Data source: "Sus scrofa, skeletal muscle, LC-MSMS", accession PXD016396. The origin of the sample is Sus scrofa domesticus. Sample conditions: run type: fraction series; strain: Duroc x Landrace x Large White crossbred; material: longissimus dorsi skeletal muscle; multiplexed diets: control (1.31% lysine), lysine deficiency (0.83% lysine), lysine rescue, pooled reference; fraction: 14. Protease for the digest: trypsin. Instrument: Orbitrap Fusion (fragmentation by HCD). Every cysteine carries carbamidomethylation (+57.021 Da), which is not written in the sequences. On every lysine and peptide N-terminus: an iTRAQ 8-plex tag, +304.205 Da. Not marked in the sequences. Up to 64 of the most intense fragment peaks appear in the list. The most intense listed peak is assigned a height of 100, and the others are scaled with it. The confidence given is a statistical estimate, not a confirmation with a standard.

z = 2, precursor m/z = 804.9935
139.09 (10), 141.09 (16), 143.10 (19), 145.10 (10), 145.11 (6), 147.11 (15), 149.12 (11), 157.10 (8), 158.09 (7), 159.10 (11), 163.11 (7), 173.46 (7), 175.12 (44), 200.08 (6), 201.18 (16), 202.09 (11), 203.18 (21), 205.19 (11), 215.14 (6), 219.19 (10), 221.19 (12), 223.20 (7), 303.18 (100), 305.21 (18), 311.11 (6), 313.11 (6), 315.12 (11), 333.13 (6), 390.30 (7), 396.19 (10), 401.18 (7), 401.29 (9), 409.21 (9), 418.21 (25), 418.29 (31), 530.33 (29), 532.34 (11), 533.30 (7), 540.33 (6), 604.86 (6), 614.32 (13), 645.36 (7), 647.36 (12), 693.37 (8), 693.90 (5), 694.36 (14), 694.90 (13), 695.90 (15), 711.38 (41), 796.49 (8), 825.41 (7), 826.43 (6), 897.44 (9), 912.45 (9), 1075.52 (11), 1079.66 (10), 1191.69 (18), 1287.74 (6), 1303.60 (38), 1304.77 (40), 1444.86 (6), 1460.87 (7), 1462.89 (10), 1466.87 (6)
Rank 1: INKDELIR (0.99)
PTMs: only the fixed ones; Error: -5.9 ppm; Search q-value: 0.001; Stretches of unproven order: none
Fragment matches: [(158.09, "y1-NH3"), (175.12, "y1"), (390.30, "a1"), (401.29, "y3"), (418.29, "b1"), (530.33, "y4"), (532.34, "b2"), (540.33, "b4^2"), (604.86, "b5^2"), (645.36, "y5"), (796.49, "precursor-NH3^2"), (1079.66, "b4"), (1191.69, "y7"), (1304.77, "b6-NH3")]